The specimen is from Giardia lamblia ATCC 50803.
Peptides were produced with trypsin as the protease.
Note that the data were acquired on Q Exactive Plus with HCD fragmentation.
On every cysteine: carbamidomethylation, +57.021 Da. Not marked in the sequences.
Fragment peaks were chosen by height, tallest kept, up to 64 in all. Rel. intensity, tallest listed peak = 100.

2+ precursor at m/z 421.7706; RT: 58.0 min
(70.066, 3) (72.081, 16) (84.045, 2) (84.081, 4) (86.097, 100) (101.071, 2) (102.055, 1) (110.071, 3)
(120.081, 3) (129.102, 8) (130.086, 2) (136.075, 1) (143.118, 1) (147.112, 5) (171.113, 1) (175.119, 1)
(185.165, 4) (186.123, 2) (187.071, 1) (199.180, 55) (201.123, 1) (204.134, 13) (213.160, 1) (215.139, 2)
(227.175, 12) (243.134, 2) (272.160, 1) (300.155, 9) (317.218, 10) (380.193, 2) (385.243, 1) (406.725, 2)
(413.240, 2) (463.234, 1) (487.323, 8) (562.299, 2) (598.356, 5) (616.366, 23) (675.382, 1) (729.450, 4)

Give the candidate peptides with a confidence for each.
LIEGILGK 99%

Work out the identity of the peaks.
y1 147.112
y2 204.134
y3 317.218
y5 487.323
y6 616.366
y7 729.450
b2 227.175
b4 413.240
y1-H2O 129.102
y1-NH3 130.086
y2-H2O 186.123
y6-H2O 598.356
a2 199.180
a4 385.243
internal-GI-CO 143.118
internal-GI 171.113
internal-EG 187.071
internal-IE-CO 215.139
internal-IE 243.134
internal-IEG 300.155
imm. E-H2O 84.045
imm. K-NH3 84.081
imm. L/I 86.097
imm. E 102.055

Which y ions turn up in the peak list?
y1, y2, y3, y5, y6 and y7.

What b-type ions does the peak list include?
b2 and b4.

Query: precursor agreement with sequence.
From the calculated m/z, 421.7709, an error of -0.8 ppm follows.